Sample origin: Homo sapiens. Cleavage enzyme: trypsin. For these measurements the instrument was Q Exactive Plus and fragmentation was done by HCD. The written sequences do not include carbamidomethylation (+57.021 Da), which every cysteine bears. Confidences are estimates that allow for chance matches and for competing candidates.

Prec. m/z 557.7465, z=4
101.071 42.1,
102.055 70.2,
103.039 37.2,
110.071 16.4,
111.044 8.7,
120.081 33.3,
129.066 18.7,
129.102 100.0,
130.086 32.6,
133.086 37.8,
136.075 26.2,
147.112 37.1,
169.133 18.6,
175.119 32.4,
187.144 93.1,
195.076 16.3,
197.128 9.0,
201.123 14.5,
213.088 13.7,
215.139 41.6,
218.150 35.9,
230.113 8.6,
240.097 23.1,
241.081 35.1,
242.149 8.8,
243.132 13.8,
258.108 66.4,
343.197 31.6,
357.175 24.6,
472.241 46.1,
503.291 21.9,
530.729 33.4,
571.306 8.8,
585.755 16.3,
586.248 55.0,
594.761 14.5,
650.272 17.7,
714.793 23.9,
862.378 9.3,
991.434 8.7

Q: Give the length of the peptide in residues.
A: 18 residues.

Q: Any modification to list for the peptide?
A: Yes, list phosphorylation on S10.

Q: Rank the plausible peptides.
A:
1. TIQEVLEEQS(+79.97)EDEDREAK (prob. 99%)

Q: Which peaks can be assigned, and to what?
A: Q immonium (101.071); E immonium (102.055); y1-H2O (129.102); y1-NH3 (130.086); y1 (147.112); a2 (187.144); b2-H2O (197.128); y2-NH3 (201.123); b2 (215.139); y2 (218.150); int(QE-CO) (230.113); int(QE-H2O) (240.097); int(IQ) (242.149); int(LE) (243.132); int(QE) (258.108); b3 (343.197); int(QEV) (357.175); b4 (472.241); y4 (503.291); y9-H3PO4²⁺ (530.729); b5 (571.306); y14³⁺ (586.248); y10-H3PO4²⁺ (594.761); y7 (862.378); y8 (991.434)

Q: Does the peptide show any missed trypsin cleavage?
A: Number missed: 1, directly after R15.

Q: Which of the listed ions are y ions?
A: y1, y2, y4, y7, y8 and y14.

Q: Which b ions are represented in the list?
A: b2, b3, b4 and b5.